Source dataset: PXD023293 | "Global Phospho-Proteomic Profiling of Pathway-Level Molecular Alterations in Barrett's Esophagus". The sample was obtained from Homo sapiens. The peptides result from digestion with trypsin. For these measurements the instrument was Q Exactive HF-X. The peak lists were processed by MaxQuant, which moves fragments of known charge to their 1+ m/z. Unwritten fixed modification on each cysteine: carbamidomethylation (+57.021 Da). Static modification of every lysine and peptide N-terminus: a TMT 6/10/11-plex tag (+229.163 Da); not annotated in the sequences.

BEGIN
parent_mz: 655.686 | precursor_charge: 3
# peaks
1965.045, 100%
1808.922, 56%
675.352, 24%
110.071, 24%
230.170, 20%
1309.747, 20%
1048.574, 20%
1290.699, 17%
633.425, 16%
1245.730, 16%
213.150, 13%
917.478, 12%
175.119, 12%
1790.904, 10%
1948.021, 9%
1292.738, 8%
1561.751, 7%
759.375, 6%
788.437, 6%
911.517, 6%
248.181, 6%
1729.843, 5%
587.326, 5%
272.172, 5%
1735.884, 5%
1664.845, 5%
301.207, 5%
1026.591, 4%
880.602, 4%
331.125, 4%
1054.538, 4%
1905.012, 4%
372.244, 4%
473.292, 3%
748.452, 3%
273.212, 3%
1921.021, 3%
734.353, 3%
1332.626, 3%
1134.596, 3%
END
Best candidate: AATSDLEHYDKTR
P(correct): 0.99
Modifications: only the fixed ones; Theoretical neutral mass: 1964.0369 Da; Matched intensity: 59%; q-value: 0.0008; Taxon: Homo sapiens
Matched peaks: 1965.05 -> p, 675.35 -> b(5), 110.07 -> H immonium, 230.17 -> intact tag, 1048.57 -> y(6), 1290.70 -> y(8), 633.43 -> y(3), 917.48 -> b(7), 175.12 -> y(1), 788.44 -> b(6), 911.52 -> y(5), 1664.85 -> y(12), 301.21 -> b(1), 1054.54 -> b(8), 372.24 -> b(2), 473.29 -> b(3), 748.45 -> y(4), 273.21 -> a(1), 1332.63 -> b(10)